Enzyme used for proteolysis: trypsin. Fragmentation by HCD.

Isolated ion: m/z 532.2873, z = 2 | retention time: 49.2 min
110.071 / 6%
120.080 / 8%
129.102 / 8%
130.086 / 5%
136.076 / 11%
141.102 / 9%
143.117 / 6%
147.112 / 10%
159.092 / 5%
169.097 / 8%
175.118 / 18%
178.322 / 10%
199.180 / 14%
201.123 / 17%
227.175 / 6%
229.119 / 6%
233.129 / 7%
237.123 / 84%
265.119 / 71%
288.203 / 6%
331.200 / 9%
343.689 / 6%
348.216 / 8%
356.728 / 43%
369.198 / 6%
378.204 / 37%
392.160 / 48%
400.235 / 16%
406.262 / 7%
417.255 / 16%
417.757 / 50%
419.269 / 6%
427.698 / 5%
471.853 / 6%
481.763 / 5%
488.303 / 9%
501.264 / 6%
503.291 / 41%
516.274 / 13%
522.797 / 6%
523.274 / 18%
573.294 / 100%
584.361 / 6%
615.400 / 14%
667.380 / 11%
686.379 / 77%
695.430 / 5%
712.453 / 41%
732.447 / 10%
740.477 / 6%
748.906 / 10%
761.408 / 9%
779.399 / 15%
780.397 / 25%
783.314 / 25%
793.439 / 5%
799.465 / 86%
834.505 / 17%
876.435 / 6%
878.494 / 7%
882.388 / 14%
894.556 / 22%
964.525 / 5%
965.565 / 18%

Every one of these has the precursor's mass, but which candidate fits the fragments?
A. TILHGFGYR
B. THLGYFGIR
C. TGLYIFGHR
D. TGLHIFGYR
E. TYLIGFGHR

TYLIGFGHR, choice E.

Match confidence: 0.99
Peak assignments:
110.071: H immonium
120.080: F immonium
136.076: Y immonium
175.118: y1
199.180: internal LI-CO
227.175: internal LI
237.123: a2
265.119: b2
343.689: y6²⁺
369.198: y3
378.204: b3
400.235: y7²⁺
481.763: y8²⁺
516.274: y4
523.274: parent-H2O²⁺
573.294: y5
686.379: y6
799.465: y7